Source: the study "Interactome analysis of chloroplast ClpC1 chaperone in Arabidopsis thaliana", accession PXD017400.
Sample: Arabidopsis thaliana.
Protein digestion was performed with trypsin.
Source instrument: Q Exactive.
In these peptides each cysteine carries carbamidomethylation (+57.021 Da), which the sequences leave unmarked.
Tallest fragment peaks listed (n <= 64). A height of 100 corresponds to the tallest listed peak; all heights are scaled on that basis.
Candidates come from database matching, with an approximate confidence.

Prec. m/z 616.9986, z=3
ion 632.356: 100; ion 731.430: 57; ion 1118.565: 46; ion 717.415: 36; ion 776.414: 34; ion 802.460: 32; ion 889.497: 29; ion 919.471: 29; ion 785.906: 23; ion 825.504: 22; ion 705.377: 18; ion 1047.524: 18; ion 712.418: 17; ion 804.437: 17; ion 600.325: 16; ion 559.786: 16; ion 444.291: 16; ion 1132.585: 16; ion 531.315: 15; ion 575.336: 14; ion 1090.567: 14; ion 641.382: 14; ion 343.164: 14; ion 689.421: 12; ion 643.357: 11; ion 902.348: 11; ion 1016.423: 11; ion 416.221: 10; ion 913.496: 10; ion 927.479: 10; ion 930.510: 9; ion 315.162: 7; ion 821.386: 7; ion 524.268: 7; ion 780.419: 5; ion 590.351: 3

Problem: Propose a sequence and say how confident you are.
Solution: RFVQSVSDQAVGMGVIR (secure)

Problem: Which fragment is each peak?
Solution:
444.291: y(4)
524.268: b(9) 2+
531.315: b(4)
559.786: b(10) 2+
575.336: y(5)
600.325: b(5)-H2O
632.356: y(6)
717.415: b(6)
731.430: y(7)
802.460: y(8)
804.437: b(7)
913.496: y(9)-NH3
919.471: b(8)
930.510: y(9)
1047.524: b(9)
1090.567: a(10)
1118.565: b(10)
1132.585: y(11)

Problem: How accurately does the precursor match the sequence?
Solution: Referenced to the computed m/z of 616.9965, the error is +3.4 ppm.